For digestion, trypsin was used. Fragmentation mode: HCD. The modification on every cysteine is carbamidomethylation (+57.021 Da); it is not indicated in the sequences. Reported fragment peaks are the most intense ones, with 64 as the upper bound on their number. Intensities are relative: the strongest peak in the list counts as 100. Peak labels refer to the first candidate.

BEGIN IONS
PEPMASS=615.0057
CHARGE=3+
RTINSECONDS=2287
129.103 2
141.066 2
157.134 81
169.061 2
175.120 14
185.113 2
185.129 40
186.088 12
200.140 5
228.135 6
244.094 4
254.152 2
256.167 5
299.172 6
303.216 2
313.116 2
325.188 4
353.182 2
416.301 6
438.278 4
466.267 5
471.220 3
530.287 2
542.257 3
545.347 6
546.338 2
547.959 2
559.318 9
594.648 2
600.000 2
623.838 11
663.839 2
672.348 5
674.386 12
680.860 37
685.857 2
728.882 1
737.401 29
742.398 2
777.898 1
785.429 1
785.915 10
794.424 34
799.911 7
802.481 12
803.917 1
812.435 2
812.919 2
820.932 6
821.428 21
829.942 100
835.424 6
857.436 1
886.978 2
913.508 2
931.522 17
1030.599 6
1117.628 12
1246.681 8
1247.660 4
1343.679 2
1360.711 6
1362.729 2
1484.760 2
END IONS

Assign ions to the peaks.
829.942 → y14++
157.134 → a2
185.129 → b2
680.860 → y11++
794.424 → y13++
737.401 → y12++
821.428 → y14-NH3++
931.522 → y7
175.120 → y1
674.386 → y5
802.481 → y6
1117.628 → y9
186.088 → AN internal
623.838 → y10++
785.915 → y13-NH3++
559.318 → y9++
1246.681 → y10
545.347 → y4
1030.599 → y8
299.172 → LAN internal
1360.711 → y11
228.135 → NL internal
416.301 → y3
820.932 → y14-H2O++
256.167 → b3
672.348 → y11-NH3++
200.140 → y3-NH3++
466.267 → y7++
244.094 → NE internal
471.220 → NLNE internal
303.216 → y2
353.182 → b4-NH3
1343.679 → y11-NH3
913.508 → y7-H2O
728.882 → y12-NH3++

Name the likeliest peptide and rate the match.
ALANLNESVEKEELKR (prob. 99%)

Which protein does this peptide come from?
Protein tyrosine phosphatase domain-containing protein 1 (PTPDC1, A2A3K4), residues 596 to 611.

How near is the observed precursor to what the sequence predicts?
Error in ppm: +5.7 (calculated m/z 615.0022).

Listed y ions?
y1, y2, y3, y4, y5, y6, y7, y8, y9, y10, y11, y12, y13 and y14.

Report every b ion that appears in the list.
b2 and b3.